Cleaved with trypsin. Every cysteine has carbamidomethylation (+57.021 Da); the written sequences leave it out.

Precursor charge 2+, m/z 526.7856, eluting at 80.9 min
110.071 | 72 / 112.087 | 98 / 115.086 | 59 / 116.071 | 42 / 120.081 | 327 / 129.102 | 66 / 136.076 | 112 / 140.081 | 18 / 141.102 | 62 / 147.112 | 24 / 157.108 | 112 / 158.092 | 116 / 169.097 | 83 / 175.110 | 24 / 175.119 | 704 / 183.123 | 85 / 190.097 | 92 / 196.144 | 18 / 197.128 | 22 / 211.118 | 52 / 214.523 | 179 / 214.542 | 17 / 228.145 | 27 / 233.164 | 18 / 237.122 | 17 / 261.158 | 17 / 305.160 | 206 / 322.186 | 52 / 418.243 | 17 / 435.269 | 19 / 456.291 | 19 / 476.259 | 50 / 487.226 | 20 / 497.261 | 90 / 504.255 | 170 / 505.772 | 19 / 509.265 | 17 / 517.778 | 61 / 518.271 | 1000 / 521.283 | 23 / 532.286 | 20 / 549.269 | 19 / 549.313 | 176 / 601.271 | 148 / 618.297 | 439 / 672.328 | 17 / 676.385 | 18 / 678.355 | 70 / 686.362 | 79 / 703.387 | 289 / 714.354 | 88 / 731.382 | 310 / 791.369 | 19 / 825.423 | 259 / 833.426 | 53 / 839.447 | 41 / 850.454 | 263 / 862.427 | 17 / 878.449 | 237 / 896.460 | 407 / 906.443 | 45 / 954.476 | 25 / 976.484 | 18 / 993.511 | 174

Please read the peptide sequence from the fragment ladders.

The neutral mass of the precursor (m/z 526.7856, 2+) is 1051.557 Da.

The y series goes from the C-terminus, and its starting value is water plus a proton (19.018):
y1 175.119: +156.101 = R
y2 322.186: +147.067 = F
y3 435.269: +113.083 = L/I
y4 549.313: +114.044 = N
y5 678.355: +129.042 = E
y6 825.423: +147.068 = F
y7 896.460: +71.037 = A
Remaining mass between the last y ion and MH+: 156.10 = R

b ions, from the N-terminus, starting at a proton (1.007):
b2 228.145: +227.138 = maybe A + R, or L/I + N, or Q + V; order not shown
b4 504.255: +276.110 = maybe E + F; order not shown
b5 618.297: +114.042 = N
b6 731.382: +113.085 = L/I
b7 878.449: +147.067 = F
The gap from the last b ion to the whole peptide (MH+, less water) is 156.10, which corresponds to R

Matched to RAFENIFR, 1051.556 Da calc. The steps do not tell L from I, so the letters chosen there are not shown by the ladders.

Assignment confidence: high
Ion assignments: imm. R-17 112.087; imm. F 120.081; y1-18 157.108; y1-17 158.092; y1 175.119; b2-17 211.118; b2 228.145; IF-28 internal 233.164; IF internal 261.158; y2-17 305.160; y2 322.186; y3-17 418.243; y3 435.269; a4 476.259; b4-17 487.226; b4 504.255; parent-18^2 517.778; parent-17^2 518.271; y4-17 532.286; y4 549.313; b5-17 601.271; b5 618.297; y5 678.355; a6 703.387; b6-17 714.354; b6 731.382; y6 825.423; a7 850.454; b7 878.449; y7 896.460